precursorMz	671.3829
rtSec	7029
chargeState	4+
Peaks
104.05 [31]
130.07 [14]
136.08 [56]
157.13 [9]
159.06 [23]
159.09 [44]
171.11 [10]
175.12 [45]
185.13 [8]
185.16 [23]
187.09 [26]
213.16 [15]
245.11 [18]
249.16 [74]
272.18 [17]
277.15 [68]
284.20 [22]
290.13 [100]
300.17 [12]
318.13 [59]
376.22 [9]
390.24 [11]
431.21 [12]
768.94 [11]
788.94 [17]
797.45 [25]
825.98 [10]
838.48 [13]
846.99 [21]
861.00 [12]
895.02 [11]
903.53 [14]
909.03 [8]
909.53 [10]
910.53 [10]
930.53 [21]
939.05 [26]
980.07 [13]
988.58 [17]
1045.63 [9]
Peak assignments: a2+ 290.13, int. LY-CO 249.16, int. LY 277.15, b2+ 318.13, imm. Y 136.08, y1+ 175.12, imm. W 159.09, imm. M 104.05, y15++ 939.05, y12++ 797.45, int. LV-CO 185.16, int. LVA 284.20, y13++ 846.99, y15-NH3++ 930.53, int. WL-CO 272.18, y12-NH3++ 788.94, y16++ 988.58, int. LV 213.16, y14++ 903.53, y16-NH3++ 980.07, y13-NH3++ 838.48, int. WL 300.17, b3+ 431.21, y11++ 768.94, y14-NH3++ 895.02, int. LYL 390.24, int. VA 171.11, int. YLV 376.22, int. AL-CO 157.13, int. AL 185.13
Peptide: MWLYLVALVGLWTLLRFFRER (confidence 0.90)
Mods: none | Elemental formula: C132H200N32O26S | Precursor mass error: -0.3 ppm | Intensity explained: 85% | Residues the ladder does not order: M1-W2, Y4-L5, L11-E20

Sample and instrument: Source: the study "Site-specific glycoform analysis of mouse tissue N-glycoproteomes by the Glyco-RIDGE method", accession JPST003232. Species sampled: Mus musculus. Sample details: material: liver. Protease used: trypsin. What were the spectra measured on? LTQ Orbitrap Velos.